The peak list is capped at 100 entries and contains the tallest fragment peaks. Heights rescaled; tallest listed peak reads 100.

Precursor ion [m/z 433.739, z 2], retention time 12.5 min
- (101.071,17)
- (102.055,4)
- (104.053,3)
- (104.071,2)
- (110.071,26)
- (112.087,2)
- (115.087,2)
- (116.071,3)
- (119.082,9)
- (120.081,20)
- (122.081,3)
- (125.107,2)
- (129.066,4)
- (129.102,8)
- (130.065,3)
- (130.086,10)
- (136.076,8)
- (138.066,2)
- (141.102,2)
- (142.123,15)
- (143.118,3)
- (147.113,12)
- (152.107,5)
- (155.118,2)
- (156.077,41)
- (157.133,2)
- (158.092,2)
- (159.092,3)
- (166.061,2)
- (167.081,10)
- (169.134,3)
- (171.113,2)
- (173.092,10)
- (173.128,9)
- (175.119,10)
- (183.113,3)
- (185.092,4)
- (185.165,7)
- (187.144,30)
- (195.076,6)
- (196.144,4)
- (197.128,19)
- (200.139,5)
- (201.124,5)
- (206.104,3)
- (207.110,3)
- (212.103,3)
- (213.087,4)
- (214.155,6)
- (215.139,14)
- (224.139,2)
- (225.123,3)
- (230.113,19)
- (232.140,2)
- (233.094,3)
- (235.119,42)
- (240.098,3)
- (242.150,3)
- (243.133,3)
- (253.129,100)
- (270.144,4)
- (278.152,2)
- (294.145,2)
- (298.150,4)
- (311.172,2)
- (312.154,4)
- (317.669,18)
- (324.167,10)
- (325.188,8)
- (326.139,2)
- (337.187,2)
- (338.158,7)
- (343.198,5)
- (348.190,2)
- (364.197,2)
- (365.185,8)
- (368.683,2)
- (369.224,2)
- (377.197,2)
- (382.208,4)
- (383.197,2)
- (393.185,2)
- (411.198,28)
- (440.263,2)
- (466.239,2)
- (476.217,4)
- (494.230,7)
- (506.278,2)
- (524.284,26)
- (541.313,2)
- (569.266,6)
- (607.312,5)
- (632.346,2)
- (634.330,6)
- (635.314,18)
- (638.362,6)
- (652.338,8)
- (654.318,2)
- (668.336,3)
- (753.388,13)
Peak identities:
156.077: y1
253.129: y2
324.167: y3
411.198: y4
206.104: y4(2+)
524.284: y5
652.338: y6
753.388: y7
377.197: y7(2+)
215.139: b2
343.198: b3
138.066: y1-H2O
235.119: y2-H2O
393.185: y4-H2O
634.330: y6-H2O
635.314: y6-NH3
317.669: y6-H2O(2+)
368.683: y7-NH3(2+)
197.128: b2-H2O
325.188: b3-H2O
187.144: a2
173.128: LS-CO internal
183.113: LS-H2O internal
201.124: LS internal
212.103: TQ-H2O internal
214.155: QL-CO internal
230.113: TQ internal
242.150: QL internal
101.071: imm Q
110.071: imm H
ID: ITQLSAPH - 0.99
Mods: none
Share of listed intensity explained: 62%
Cleavages seen: 7 of 7
Source protein: 2-aminomuconic semialdehyde dehydrogenase (ALDH8A1, Q9H2A2)
Location: 239-246
Measured neutral mass: 865.463 Da
Order not fixed by the main ion series: none

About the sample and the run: Sample organism: Homo sapiens. Acquired with HCD fragmentation.